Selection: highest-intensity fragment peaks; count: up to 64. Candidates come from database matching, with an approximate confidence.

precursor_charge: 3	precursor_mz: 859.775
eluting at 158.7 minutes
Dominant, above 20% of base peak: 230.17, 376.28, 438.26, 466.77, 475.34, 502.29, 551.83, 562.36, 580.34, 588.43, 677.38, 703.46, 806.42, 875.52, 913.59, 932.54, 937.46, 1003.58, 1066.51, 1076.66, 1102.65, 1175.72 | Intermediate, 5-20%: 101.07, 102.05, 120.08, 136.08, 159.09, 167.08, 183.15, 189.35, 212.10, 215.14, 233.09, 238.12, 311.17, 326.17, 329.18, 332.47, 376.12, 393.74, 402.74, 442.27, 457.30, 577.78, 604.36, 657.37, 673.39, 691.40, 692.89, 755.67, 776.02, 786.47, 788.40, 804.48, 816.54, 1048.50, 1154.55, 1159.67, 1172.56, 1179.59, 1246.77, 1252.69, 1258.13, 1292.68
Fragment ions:
376.28,y1 +K(tmt)
562.36,y2 +W
677.38,y3 +D
806.42,y4 +E
937.46,y5 +M
1066.51,y6 +E
1179.59,y7 +I
1292.68,y8 +L
329.18,b3 +ISQ
442.27,b4 +L
788.40,b7 +TNM
1172.56,b11
1048.50,y6-H2O
311.17,b3-H2O
1154.55,b11-H2O
376.12,MED internal
101.07,Q immonium
102.05,E immonium
159.09,W immonium
230.17,tag ion
Shortlist: {"ISQLTNMGPTELLIEMEDWK(tmt)": 0.99}
Matched intensity: 36% | Bond coverage: 12 of 19 | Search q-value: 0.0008 | Order not shown by the fragments: I1-Q3, T5-M7, G8-E11

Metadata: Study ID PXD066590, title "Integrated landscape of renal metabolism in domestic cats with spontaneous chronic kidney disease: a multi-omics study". This one is from Felis catus. Sample details: material: kidney medulla. Digestion was done with trypsin. Measured on Orbitrap Fusion Lumos.